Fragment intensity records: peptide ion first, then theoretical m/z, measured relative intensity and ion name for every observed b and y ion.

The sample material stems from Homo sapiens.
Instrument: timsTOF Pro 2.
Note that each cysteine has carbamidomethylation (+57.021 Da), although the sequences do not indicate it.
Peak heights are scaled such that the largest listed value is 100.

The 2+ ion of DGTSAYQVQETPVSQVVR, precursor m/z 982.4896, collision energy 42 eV
373.256	34	y3
432.173	38	b5
501.314	43	y4
588.346	67	y5
595.236	84	b6
687.415	16	y6
723.294	63	b7
784.468	100	y7
822.363	45	b8
885.515	87	y8
950.421	41	b9
1014.558	65	y9
1079.464	22	b10
1142.616	50	y10
1180.512	7	b11
1241.685	30	y11
1369.743	17	y12
1376.633	11	b13

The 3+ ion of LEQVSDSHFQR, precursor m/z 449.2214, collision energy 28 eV
243.134	61	b2
294.156	38	y4^2
303.178	47	y2
337.672	79	y5^2
395.186	44	y6^2
438.702	77	y7^2
448.709	68	b8^2
450.246	100	y3
470.261	70	b4
522.243	39	b9^2
552.265	32	y9^2
587.305	36	y4
616.786	52	y10^2
672.320	30	b6
674.337	28	y5
789.364	33	y6
876.396	43	y7
975.464	11	y8

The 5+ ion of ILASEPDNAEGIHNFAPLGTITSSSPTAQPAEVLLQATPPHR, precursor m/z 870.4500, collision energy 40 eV
298.213	99	b3
506.283	66	y4
514.287	76	b5
607.331	99	y5
678.368	66	y6
778.931	97	y14^2
806.427	93	y7
864.973	89	y16^2
911.447	29	b9
913.500	100	y17^2
919.511	66	y8
973.984	91	b19^2
1000.532	34	y19^2
1024.508	70	b20^2
1032.595	91	y9
1040.490	66	b10
1044.048	94	y20^2
1131.663	81	y10
1260.706	91	y11
1331.743	84	y12
1627.891	39	y15

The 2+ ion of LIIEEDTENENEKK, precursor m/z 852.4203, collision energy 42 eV
227.175	89	b2
275.208	37	y2
340.259	57	b3
404.250	46	y3
469.302	51	b4
518.293	43	y4
647.336	34	y5
713.372	100	b6
761.379	46	y6
991.469	19	y8
1106.496	36	y9
1235.539	42	y10
1364.581	49	y11
1477.665	22	y12

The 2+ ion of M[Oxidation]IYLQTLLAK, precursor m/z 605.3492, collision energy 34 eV
261.127	71	b2
331.234	58	y3
424.190	79	b3
537.274	54	b4
545.366	74	y5
665.333	53	b5
673.424	62	y6
786.508	100	y7
879.464	62	b7
949.572	95	y8
1062.656	87	y9

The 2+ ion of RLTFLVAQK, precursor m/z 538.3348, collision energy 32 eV
270.192	6	b2
275.171	20	y2
346.208	32	y3
371.240	9	b3
445.277	7	y4
518.309	34	b4
558.361	5	y5
631.393	100	b5
705.429	3	y6
730.461	82	b6
801.498	87	b7
806.477	3	y7
919.561	4	y8
929.557	30	b8

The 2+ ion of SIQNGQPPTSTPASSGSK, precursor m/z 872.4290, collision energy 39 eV
378.198	91	y4
633.320	100	y7
734.368	40	y8
1019.500	78	y11
1116.553	70	y12
1415.676	7	y15

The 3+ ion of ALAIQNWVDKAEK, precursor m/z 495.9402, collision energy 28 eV
347.193	40	y3
475.287	34	y4
495.256	57	y8^2
559.285	46	y9^2
590.314	40	y5
615.828	80	y10^2
651.346	66	y11^2
689.383	45	y6
707.888	29	y12^2
797.430	35	b7
875.462	100	y7
989.505	28	y8
1117.564	45	y9

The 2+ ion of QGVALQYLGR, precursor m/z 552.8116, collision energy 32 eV
232.140	31	y2
285.156	20	b3
345.224	52	y3
356.193	18	b4
508.288	37	y4
636.346	100	y5
749.430	90	y6
820.468	67	y7
919.536	24	y8
976.557	19	y9

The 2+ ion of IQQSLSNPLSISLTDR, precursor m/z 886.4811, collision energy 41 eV
242.150	40	b2
290.146	69	y2
370.208	87	b3
391.194	80	y3
457.241	74	b4
504.278	46	y4
570.325	58	b5
591.310	98	y5
657.357	61	b6
704.394	50	y6
771.400	35	b7
791.426	64	y7
904.510	46	y8
981.536	21	b9
1001.563	100	y9
1115.605	49	y10
1202.638	70	y11
1268.684	61	b12
1315.722	19	y12
1402.754	34	y13
1530.812	54	y14

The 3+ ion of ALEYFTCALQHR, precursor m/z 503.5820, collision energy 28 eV
312.178	54	y2
392.698	95	y6^2
440.236	45	y3
443.222	91	y7^2
477.234	71	b4
516.756	67	y8^2
553.320	95	y4
598.287	77	y9^2
624.358	55	y5
662.809	100	y10^2
667.814	52	b11^2
719.351	76	y11^2
784.388	47	y6
885.436	74	y7
1032.504	28	y8

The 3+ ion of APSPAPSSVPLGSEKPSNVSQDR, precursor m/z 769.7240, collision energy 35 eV
256.129	82	b3
353.182	54	b4
424.219	100	b5
451.720	100	y8^2
505.237	77	y4
515.767	66	y9^2
521.272	44	b6
604.305	47	y5
608.304	76	b7
623.805	65	y11^2
695.336	34	b8
718.348	85	y6
757.384	25	y14^2
794.404	34	b9
805.380	65	y7
852.434	59	b18^2
902.433	61	y8
942.477	30	y18^2
977.995	47	y19^2
1004.541	36	b11
1026.521	54	y20^2
1070.037	47	y21^2
1118.564	77	y22^2
1277.637	21	b14
1303.624	42	y12
1513.760	48	y14